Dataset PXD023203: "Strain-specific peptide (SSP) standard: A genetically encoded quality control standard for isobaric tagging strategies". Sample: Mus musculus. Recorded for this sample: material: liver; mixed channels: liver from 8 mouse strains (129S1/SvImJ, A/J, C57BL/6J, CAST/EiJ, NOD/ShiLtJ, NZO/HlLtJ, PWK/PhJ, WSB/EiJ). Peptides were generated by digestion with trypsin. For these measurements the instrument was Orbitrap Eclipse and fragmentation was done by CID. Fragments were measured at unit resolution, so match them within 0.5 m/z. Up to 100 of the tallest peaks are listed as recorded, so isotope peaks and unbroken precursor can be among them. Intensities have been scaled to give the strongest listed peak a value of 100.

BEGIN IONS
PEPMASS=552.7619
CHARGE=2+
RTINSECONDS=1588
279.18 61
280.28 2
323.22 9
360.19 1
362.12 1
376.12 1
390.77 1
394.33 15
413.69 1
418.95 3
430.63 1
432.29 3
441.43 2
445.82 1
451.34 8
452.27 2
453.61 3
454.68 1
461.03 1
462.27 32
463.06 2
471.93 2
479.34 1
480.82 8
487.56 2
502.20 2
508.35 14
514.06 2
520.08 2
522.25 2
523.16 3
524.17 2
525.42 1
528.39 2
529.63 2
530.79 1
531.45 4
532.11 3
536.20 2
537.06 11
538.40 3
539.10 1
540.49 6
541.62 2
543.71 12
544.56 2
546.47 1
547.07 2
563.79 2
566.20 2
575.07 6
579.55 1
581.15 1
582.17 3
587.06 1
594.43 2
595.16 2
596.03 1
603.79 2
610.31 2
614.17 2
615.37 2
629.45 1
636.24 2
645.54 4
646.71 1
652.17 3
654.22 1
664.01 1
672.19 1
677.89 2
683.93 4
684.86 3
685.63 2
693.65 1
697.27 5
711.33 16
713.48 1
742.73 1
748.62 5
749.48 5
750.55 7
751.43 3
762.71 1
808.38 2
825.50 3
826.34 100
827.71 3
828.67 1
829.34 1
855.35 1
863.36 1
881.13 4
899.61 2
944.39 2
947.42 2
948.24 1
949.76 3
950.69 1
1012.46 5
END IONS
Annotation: 279.18 [y2]; 394.33 [y3]; 523.16 [y4]; 582.17 [b3]; 711.33 [b4]; 826.34 [b5]; 543.71 [precursor-18^2+]
Peptide matches:
- [TMTpro]-GGYEDPY, 80%